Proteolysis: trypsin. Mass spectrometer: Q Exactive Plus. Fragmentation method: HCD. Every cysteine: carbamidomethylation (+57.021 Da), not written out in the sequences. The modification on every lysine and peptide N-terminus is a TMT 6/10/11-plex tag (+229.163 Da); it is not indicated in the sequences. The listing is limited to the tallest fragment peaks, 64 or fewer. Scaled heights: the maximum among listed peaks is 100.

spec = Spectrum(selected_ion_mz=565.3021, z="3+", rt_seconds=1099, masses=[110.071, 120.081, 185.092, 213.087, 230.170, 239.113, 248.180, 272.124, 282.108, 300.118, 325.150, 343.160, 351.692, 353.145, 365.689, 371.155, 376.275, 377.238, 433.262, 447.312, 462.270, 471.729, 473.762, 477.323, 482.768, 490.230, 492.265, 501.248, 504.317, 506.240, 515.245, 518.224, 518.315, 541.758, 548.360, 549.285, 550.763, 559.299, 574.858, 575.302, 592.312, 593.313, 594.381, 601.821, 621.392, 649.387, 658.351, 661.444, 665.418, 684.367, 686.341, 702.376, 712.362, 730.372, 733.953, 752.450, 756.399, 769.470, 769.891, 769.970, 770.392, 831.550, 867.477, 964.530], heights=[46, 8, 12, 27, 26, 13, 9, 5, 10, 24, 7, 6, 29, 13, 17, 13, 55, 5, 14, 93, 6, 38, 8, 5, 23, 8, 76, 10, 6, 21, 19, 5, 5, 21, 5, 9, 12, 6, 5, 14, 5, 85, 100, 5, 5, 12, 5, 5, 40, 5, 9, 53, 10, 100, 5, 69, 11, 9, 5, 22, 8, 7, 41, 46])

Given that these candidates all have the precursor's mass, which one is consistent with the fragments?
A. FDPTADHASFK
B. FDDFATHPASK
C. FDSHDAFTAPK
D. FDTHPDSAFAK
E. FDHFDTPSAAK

(D)
Matched b and y ion counts: 4 for A, 4 for B, 4 for C, 17 for D and 5 for E.

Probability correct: 99%
Identified fragments:
- immonium H, 110.071
- immonium F, 120.081
- internal PD-CO, 185.092
- internal PD, 213.087
- cleaved tag, 230.170
- internal TH, 239.113
- internal PDS-H2O, 282.108
- internal PDS, 300.118
- b4++, 365.689
- internal PDSA, 371.155
- y1, 376.275
- b1, 377.238
- y2, 447.312
- b6++, 471.729
- y7-H2O++, 473.762
- y7++, 482.768
- b2, 492.265
- b7-H2O++, 506.240
- b7++, 515.245
- internal PDSAF, 518.224
- b8-H2O++, 541.758
- b8++, 550.763
- parent-H2O+++, 559.299
- b3-H2O, 575.302
- b3, 593.313
- y3, 594.381
- y9++, 601.821
- y4, 665.418
- a4, 702.376
- b4-H2O, 712.362
- b4, 730.372
- y5, 752.450
- y6, 867.477
- y7, 964.530